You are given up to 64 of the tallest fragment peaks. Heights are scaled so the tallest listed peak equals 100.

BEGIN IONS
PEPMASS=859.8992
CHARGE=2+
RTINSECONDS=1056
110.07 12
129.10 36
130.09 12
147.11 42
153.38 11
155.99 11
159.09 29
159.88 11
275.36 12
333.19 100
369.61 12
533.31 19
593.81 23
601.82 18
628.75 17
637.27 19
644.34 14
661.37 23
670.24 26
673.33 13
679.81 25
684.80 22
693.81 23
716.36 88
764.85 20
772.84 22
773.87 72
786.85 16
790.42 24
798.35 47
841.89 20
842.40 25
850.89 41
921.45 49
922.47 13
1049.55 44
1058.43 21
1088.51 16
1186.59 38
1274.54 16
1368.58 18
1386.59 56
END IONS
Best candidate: GDDSGTHKMEQSLWK
Estimated confidence: 99%
Could also be: -
Formula: C72H111N21O26S; Theoretical neutral mass: 1717.7730 Da; Error: +6.3 ppm; From protein: Tungsten ABC transporter substrate-binding protein (C3Y92_14795, A0A4P6HMH1); Location: 144-158
Marked peaks: 110.07 (immonium H); 129.10 (y1-H2O); 130.09 (y1-NH3); 147.11 (y1); 159.09 (immonium W); 333.19 (y2); 533.31 (y4); 593.81 (y9++); 628.75 (b12-NH3++); 637.27 (b12++); 644.34 (y10++); 661.37 (y5); 670.24 (b7); 684.80 (b13-H2O++); 693.81 (b13++); 716.36 (y12++); 764.85 (y13-H2O++); 773.87 (y13++); 786.85 (b14++); 790.42 (y6); 798.35 (b8); 850.89 (p-H2O++); 921.45 (y7); 1049.55 (y8); 1058.43 (b10); 1186.59 (y9); 1368.58 (b13-H2O); 1386.59 (b13)

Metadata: enzyme=trypsin. The spectra come from Orbitrap Exploris 480, and fragmentation was by HCD.